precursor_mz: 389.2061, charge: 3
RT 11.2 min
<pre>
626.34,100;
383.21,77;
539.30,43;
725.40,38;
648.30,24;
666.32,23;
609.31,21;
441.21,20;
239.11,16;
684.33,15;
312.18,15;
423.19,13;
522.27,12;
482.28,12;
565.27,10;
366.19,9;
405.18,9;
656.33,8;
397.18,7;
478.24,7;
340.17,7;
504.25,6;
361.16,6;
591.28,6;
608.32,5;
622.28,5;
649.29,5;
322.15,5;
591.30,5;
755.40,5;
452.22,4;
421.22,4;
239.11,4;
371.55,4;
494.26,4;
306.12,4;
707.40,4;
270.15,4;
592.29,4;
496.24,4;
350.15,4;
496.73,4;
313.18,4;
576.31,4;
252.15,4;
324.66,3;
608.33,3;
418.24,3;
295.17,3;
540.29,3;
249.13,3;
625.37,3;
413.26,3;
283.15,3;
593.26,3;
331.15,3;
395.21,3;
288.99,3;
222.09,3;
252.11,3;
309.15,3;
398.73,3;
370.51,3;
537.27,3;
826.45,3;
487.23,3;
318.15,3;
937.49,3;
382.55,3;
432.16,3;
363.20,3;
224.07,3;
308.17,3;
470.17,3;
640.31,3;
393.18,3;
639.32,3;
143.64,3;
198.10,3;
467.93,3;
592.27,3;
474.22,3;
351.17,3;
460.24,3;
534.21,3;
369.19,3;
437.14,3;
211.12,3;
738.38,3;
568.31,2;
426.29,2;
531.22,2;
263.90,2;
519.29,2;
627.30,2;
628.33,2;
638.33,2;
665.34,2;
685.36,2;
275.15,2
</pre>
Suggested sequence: QPQSWRAHR [moderate]
Peak assignments: 312.18 [y2], 363.20 [y5++], 366.19 [y3-NH3], 383.21 [y3], 423.19 [b4-H2O], 441.21 [b4], 487.23 [b8-H2O++], 496.24 [b8++], 627.30 [b5], 725.40 [y5]

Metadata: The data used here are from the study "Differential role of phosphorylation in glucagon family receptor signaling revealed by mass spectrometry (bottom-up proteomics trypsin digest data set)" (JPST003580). Sample species: Homo sapiens. Recorded for this sample: strain: FreeStyle 293-F; material: cells; treatment: glucagon (1-29); dose: 1 µM; time: 10 min. Protein cleavage by trypsin.